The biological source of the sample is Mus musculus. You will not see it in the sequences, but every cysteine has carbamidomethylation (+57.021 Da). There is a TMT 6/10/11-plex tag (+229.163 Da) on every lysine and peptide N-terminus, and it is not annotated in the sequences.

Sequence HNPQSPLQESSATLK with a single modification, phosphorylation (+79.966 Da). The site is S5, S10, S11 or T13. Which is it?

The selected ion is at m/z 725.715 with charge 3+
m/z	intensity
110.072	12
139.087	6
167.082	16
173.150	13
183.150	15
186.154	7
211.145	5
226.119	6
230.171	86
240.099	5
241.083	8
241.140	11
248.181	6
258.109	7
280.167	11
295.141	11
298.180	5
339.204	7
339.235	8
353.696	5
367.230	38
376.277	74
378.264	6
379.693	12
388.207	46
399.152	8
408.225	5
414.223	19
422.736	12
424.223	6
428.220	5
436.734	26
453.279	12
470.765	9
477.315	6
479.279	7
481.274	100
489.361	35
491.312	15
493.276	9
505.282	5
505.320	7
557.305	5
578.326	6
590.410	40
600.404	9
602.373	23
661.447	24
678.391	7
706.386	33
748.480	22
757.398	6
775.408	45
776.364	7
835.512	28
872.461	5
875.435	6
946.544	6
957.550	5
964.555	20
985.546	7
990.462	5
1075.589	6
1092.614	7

The fragment evidence, y6 at 835.512, y7 at 964.555 and y8 at 1092.614, agrees with S5 but not with S10. There is a fit between y5 at 748.480, y6 at 835.512 and y7 at 964.555 and S5, and none between y5 at 748.480, y6 at 835.512 and y7 at 964.555 and S11. With the modification on S5 there is a fit to y3 at 590.410, y4 at 661.447 and y6 at 835.512; with it on T13 there is not. Answer: S5 (HNPQS(ph)PLQESSATLK).

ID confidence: almost certain
Peak identities: 481.274 b2, 230.171 whole tag, 376.277 y1, 388.207 b5-H3PO4^2, 775.408 b5-H3PO4, 590.410 y3, 367.230 b1, 489.361 y2, 706.386 b4, 835.512 y6, 436.734 b6-H3PO4^2, 661.447 y4, 748.480 y5, 964.555 y7, 183.150 PL-CO internal, 110.072 imm(H), 453.279 a2, 241.140 b2^2, 493.276 b7-H3PO4^2, 339.235 a1, 985.546 b7-H3PO4, 339.204 PLQ internal, 258.109 QE internal, 1092.614 y8, 678.391 a4, 1075.589 y8-NH3, 946.544 y7-H2O, 578.326 b3, 226.119 PQ internal, 872.461 b6-H3PO4, 240.099 QE-H2O internal, 211.145 PL internal, 557.305 b8-H3PO4^2, 353.696 b4^2